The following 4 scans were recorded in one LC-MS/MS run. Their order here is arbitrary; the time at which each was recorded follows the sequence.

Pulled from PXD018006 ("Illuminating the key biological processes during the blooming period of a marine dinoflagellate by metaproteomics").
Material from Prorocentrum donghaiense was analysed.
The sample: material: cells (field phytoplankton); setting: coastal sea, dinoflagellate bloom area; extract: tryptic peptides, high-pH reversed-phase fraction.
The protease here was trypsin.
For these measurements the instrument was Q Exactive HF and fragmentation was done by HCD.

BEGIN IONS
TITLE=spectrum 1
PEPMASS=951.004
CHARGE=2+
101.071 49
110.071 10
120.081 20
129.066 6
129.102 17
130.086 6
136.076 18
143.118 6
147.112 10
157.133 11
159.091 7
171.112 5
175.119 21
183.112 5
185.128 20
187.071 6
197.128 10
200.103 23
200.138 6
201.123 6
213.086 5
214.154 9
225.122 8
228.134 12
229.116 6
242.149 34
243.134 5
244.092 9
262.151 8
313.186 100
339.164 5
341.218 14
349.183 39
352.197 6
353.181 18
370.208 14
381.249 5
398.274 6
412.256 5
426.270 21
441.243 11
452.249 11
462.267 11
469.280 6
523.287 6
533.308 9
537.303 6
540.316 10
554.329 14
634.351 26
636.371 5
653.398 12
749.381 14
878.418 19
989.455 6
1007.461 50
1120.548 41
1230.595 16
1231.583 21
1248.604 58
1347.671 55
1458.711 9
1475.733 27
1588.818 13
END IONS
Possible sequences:
1. IAQLQVQIEEDTAISSR (confidence 99%)
What each peak is: 101.071 = Q immonium, 157.133 = a2, 175.119 = y1, 183.112 = IS-18 internal, 185.128 = b2, 200.103 = AQ internal, 200.138 = QV-28 internal, 201.123 = IS internal, 214.154 = QL-28 internal, 225.122 = IE-18 internal, 228.134 = QV internal, 242.149 = QL internal, 243.134 = IE internal, 262.151 = y2, 313.186 = b3, 341.218 = LQV internal, 349.183 = y3, 370.208 = QLQ internal, 398.274 = a4, 426.270 = b4, 441.243 = AQLQ internal, 462.267 = y4, 533.308 = y5, 537.303 = b5-17, 554.329 = b5, 634.351 = y6, 636.371 = b6-17, 653.398 = b6, 749.381 = y7, 878.418 = y8, 989.455 = y9-18, 1007.461 = y9, 1120.548 = y10, 1230.595 = y11-18, 1231.583 = y11-17, 1248.604 = y11, 1347.671 = y12, 1458.711 = y13-17, 1475.733 = y13, 1588.818 = y14
RT: 42.2 min

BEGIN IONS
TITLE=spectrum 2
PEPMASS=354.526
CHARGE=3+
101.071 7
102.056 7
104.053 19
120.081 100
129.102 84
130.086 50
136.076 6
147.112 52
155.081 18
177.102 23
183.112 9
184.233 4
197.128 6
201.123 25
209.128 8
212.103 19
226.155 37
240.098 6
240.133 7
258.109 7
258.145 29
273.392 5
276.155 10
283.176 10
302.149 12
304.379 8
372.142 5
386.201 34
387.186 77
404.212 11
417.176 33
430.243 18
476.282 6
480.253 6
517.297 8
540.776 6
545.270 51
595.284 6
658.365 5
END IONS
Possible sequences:
1. KPGFDLQEK (confidence 99%)
What each peak is: 101.071 = Q immonium, 102.056 = E immonium, 120.081 = F immonium, 129.102 = y1-18, 130.086 = y1-17, 147.112 = y1, 155.081 = PG internal, 209.128 = b2-17, 226.155 = b2, 240.098 = QE-18 internal, 258.109 = QE internal, 258.145 = y2-18, 276.155 = y2, 283.176 = b3, 302.149 = PGF internal, 386.201 = y3-18, 387.186 = y3-17, 404.212 = y3, 417.176 = PGFD internal, 430.243 = b4, 517.297 = y4, 545.270 = b5
RT: 18.8 min

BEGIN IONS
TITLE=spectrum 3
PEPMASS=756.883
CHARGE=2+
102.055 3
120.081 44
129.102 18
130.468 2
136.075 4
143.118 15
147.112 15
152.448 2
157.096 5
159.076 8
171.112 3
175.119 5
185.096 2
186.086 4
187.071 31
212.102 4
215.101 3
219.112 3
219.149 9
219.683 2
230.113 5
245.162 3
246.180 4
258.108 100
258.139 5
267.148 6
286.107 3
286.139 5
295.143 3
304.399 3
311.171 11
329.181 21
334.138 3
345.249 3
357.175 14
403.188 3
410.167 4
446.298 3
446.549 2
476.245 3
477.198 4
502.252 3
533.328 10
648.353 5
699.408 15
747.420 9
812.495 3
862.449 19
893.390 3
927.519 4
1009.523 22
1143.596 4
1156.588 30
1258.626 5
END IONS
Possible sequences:
1. ADAVFFDVDSTVVK (confidence 99%)
What each peak is: 120.081 = F immonium, 129.102 = y1-18, 143.118 = AV-28 internal, 147.112 = y1, 159.076 = a2, 171.112 = AV internal, 187.071 = b2, 215.101 = DV internal, 230.113 = a3, 246.180 = y2, 258.108 = b3, 267.148 = FF-28 internal, 286.139 = DAV internal, 295.143 = FF internal, 329.181 = a4, 345.249 = y3, 357.175 = b4, 410.167 = FFD internal, 446.298 = y4, 477.198 = FDVD internal, 533.328 = y5, 648.353 = y6, 747.420 = y7, 862.449 = y8, 1009.523 = y9, 1156.588 = y10
RT: 58.0 min

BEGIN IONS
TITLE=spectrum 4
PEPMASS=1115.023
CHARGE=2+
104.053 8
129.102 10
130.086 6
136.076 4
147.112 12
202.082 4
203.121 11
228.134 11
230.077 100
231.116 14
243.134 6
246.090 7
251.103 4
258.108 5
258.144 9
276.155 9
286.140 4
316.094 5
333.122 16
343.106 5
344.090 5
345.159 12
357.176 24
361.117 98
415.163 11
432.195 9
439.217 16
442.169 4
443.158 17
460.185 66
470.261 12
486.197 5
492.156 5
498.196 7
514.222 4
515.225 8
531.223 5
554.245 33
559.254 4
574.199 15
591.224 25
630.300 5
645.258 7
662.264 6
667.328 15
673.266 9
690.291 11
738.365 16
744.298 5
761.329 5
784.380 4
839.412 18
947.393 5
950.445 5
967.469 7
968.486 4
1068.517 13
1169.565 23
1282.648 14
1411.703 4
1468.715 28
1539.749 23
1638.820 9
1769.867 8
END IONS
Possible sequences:
1. DNMVMVAGEITTQTAIDYEK (confidence 98%)
What each peak is: 104.053 = M immonium, 129.102 = y1-18, 130.086 = y1-17, 136.076 = Y immonium, 147.112 = y1, 202.082 = a2, 203.121 = MV-28 internal, 228.134 = VAG internal, 230.077 = b2, 231.116 = MV internal, 243.134 = EI internal, 246.090 = NM internal, 258.108 = AGE internal, 258.144 = y2-18, 276.155 = y2, 333.122 = a3, 343.106 = b3-18, 344.090 = b3-17, 345.159 = NMV internal, 357.176 = VAGE internal, 361.117 = b3, 439.217 = y3, 443.158 = b4-17, 460.185 = b4, 554.245 = y4, 574.199 = b5-17, 591.224 = b5, 667.328 = y5, 673.266 = b6-17, 690.291 = b6, 738.365 = y6, 744.298 = b7-17, 761.329 = b7, 839.412 = y7, 947.393 = b9, 950.445 = y8-17, 967.469 = y8, 1068.517 = y9, 1169.565 = y10, 1282.648 = y11, 1411.703 = y12, 1468.715 = y13, 1539.749 = y14, 1638.820 = y15, 1769.867 = y16
RT: 55.8 min